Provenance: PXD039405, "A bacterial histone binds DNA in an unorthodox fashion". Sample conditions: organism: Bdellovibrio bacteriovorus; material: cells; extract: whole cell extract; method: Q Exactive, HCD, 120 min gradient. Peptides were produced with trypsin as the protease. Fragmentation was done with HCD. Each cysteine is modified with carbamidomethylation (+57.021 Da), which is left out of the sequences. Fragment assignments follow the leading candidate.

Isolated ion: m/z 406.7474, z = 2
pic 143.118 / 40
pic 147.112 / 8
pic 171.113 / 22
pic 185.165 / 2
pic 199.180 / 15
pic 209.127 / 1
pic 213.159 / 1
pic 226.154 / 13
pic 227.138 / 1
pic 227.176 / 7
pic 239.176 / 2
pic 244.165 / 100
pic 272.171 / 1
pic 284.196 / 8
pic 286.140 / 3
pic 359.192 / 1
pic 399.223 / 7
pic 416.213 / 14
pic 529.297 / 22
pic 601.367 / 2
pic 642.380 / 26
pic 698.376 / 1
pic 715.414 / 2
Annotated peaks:
y1	147.11
y2	244.17
y3	359.19
y4	416.21
y5	529.30
y6	642.38
b2	171.11
b3	284.20
y2-H2O	226.15
y2-NH3	227.14
a2	143.12
int VI-CO	185.17
int II-CO	199.18
int VI	213.16
int II	227.18
int IGD	286.14
int IIGD	399.22
Matches:
1. AVIIGDPK 0.99
Modified residues: none
Precursor mass error: -0.1 ppm
Cleavages seen: 6 of 7
Observed mass: 811.480 Da